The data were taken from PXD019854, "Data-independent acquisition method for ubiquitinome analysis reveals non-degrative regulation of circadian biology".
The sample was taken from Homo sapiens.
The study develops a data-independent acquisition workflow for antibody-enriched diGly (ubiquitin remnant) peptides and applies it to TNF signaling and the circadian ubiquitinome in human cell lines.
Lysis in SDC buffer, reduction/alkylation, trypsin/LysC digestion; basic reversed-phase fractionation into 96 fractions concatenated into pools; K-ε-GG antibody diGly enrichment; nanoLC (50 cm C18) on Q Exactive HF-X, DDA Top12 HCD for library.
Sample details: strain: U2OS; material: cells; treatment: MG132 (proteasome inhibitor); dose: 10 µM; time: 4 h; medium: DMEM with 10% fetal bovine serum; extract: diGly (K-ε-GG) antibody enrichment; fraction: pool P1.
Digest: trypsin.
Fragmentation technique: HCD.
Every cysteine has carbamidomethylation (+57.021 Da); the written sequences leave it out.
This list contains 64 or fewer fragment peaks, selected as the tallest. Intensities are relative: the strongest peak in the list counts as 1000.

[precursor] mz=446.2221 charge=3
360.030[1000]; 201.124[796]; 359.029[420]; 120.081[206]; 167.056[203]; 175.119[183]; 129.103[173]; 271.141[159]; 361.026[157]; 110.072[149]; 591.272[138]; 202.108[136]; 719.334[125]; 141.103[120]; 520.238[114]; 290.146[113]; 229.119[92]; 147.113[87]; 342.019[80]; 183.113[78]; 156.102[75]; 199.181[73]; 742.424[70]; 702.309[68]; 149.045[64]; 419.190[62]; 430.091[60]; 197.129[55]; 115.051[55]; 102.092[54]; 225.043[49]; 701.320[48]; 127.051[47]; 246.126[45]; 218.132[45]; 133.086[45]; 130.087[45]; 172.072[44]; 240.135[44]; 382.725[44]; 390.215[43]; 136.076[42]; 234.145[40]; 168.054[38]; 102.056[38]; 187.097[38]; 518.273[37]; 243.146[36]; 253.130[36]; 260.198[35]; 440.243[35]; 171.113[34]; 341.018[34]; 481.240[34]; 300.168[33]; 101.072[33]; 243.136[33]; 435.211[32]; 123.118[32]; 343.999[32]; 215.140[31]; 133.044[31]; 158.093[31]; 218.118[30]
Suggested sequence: DIFK[+114.0429]QATEDR (confident, 99%)
Modifications: a diglycine remnant of ubiquitin on K4 | Error: +1.9 ppm | Bond coverage: 8 of 9
Fragment ions: 101.072 [immonium Q]; 102.056 [immonium E]; 120.081 [immonium F]; 158.093 [y1-NH3]; 175.119 [y1]; 201.124 [a2]; 229.119 [b2]; 290.146 [y2]; 419.190 [y3]; 481.240 [y7^2]; 518.273 [int(FK[+114.0429]Q)]; 520.238 [y4]; 591.272 [y5]; 701.320 [y6-H2O]; 702.309 [y6-NH3]; 719.334 [y6]